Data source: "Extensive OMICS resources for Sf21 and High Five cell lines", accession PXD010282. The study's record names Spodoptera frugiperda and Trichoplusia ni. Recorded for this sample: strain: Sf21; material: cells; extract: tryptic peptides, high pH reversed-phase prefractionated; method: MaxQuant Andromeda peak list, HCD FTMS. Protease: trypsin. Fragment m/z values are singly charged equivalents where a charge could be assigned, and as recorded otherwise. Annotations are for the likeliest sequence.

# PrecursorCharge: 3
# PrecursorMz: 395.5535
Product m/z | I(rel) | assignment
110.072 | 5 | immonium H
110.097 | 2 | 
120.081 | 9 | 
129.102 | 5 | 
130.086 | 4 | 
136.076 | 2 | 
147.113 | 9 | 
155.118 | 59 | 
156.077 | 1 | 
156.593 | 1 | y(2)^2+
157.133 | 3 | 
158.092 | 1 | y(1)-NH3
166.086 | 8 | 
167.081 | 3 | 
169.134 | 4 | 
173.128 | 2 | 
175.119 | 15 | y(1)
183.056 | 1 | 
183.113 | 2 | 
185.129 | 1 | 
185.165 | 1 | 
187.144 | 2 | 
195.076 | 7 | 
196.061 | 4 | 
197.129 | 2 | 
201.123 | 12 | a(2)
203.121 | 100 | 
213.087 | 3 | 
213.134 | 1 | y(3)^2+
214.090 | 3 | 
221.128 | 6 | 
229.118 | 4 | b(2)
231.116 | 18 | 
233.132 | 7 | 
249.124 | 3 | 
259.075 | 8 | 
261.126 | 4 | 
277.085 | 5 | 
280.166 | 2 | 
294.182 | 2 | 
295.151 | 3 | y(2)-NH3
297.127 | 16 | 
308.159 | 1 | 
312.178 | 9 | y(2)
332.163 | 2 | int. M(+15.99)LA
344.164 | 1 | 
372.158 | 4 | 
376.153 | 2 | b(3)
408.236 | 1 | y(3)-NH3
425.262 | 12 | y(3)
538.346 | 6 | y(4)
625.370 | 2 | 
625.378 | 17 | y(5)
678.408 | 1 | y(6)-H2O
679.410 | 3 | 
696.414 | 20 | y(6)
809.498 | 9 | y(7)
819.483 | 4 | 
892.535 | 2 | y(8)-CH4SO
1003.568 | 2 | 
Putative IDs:
  VEM(+15.99)LASLLHR [very high, 99%]
Mods: oxidation on M3
Theoretical neutral mass: 1183.6383 Da
Share of listed intensity explained: 28%
Bonds covered: 8 of 9
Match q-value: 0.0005
Measured neutral mass: 1183.639 Da